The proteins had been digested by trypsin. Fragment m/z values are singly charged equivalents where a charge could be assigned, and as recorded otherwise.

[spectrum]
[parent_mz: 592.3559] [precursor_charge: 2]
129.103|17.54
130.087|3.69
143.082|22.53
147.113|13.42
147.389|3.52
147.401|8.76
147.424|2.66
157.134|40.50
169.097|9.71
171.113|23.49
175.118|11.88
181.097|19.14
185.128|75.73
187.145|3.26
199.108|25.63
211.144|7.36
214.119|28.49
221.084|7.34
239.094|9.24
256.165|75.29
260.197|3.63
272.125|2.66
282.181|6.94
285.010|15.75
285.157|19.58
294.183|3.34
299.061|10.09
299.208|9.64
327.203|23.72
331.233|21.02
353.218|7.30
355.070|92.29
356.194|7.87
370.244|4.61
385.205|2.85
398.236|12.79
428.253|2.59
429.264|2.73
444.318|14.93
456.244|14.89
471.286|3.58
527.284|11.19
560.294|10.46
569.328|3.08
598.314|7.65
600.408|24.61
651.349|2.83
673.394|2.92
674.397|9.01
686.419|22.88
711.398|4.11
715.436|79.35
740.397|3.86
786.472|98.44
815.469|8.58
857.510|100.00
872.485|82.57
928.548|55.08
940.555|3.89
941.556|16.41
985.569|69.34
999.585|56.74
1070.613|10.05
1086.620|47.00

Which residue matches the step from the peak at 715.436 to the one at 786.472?
It works out to 71.036, which fits alanine (A) (residue mass 71.037).

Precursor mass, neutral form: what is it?
1182.697 Da, i.e. (m/z − 1.00728) × 2.

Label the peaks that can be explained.
129.10 y_1-H2O
130.09 y_1-NH3
143.08 AA internal
147.11 y_1
157.13 a_2
185.13 b_2
214.12 AAA internal
256.17 b_3
260.20 y_2
272.13 N[+0.9840]GV internal
285.16 AAAA internal
299.21 a_4
327.20 b_4
331.23 y_3
370.24 a_5
385.21 N[+0.9840]GVI internal
398.24 b_5
444.32 y_4
600.41 y_6
715.44 y_7
740.40 b_9
786.47 y_8
857.51 y_9
928.55 y_10
999.59 y_11
1070.61 y_12

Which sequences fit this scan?
#1 LAAAAAN[+0.9840]GVIALK | 0.99